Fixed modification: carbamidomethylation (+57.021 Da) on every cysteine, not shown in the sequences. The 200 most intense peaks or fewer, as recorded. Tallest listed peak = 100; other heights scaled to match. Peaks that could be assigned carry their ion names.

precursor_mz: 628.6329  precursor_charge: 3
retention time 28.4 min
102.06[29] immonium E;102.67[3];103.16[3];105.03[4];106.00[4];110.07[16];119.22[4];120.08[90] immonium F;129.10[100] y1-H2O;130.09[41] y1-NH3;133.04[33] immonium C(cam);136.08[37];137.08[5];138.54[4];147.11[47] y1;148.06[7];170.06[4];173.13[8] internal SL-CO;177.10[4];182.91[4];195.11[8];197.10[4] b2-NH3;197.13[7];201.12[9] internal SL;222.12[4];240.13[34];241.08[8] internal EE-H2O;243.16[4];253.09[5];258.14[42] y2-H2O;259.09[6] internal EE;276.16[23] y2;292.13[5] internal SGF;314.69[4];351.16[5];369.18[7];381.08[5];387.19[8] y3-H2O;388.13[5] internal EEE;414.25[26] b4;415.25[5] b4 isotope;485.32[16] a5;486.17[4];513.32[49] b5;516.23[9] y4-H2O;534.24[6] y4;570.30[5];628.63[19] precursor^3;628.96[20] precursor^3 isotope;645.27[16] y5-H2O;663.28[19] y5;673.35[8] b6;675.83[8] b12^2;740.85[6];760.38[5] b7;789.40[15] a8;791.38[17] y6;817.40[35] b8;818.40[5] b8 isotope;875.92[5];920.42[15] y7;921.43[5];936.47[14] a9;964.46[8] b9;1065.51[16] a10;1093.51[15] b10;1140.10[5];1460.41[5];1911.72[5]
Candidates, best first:
* GRSLVCSGFEKEEEEK (99%)
Chemical formula: C78H126N22O30S
Error: +2.0 ppm
Bonds covered: 11 of 15
Protein match: Cx9C motif-containing protein 4 (Cmc4, Q61908)
Position in protein: 45-60
Protein's organism: Mus musculus
Measured neutral mass: 1882.877 Da

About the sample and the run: Source species: Mus musculus. Sample conditions: fraction: SAX fraction pH 3. Proteolysis was carried out with trypsin. Fragmentation: HCD.